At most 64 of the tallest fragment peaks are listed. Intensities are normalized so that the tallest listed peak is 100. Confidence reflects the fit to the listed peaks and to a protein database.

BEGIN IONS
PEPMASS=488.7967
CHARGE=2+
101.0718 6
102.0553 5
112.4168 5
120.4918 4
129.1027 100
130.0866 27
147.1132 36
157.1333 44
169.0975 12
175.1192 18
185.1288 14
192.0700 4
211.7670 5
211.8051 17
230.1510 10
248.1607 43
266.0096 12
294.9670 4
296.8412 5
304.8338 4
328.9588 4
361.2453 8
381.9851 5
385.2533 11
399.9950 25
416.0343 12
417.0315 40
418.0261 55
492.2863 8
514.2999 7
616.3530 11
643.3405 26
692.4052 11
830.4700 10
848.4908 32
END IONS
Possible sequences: {"KGVSIMITK": "near certain"}
Chemical formula: C43H81N11O12S | Error: +0.2 ppm | Matched intensity: 46% | Backbone bonds with an ion: 6 of 8 | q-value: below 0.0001 | Protein: 4-diphosphocytidyl-2-C-methyl-D-erythritol kinase (ispE, P37550) | Location: 83-91 | Species: Bacillus subtilis
Interpreted peaks: 129.10 -> y1-18; 130.09 -> y1-17; 147.11 -> y1; 169.10 -> b2-17; 230.15 -> y2-18; 248.16 -> y2; 361.25 -> y3; 492.29 -> y4; 616.35 -> b6; 692.41 -> y6; 848.49 -> y8

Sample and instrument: Sample origin: Bacillus subtilis subsp. subtilis str. 168. Sample details: strain: 168. The proteins had been digested by trypsin. Recorded on Q Exactive.